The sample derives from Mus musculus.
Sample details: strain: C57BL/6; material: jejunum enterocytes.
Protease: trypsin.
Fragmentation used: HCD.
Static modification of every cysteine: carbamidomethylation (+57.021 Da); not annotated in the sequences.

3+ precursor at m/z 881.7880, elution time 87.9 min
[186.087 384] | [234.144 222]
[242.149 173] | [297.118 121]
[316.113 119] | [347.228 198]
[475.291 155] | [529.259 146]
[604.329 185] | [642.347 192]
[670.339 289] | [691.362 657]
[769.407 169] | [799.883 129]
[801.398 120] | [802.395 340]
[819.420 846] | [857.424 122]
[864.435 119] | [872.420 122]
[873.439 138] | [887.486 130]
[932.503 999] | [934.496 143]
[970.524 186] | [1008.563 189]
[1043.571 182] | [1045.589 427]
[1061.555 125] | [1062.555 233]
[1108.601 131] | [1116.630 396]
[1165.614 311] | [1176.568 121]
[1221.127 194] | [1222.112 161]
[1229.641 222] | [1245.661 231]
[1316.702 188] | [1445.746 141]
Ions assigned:
b2	186.087
y2	234.144
internal-LQ	242.149
b3-NH3	297.118
internal-DEA	316.113
y3	347.228
y4	475.291
y5	604.329
y6	691.362
b15++	799.883
y7-NH3	802.395
y7	819.420
y16++	887.486
y8	932.503
y19++	1043.571
y9	1045.589
y10	1116.630
y21++	1165.614
y22-NH3++	1221.127
y22++	1229.641
y11	1245.661
y12	1316.702
y13	1445.746
Best match: GQQDEALQSLKEAEALIQSEQLSK
Probability correct: 0.99
Next best: none in contention
Modified residues: none; Formula: C111H187N31O43; Monoisotopic mass: 2642.3399 Da; Explained intensity: 72%; Observed mass: 2642.342 Da; Order not shown by the fragments: G1-Q2, D4-E5, A6-Q8, S9-K11, S23-K24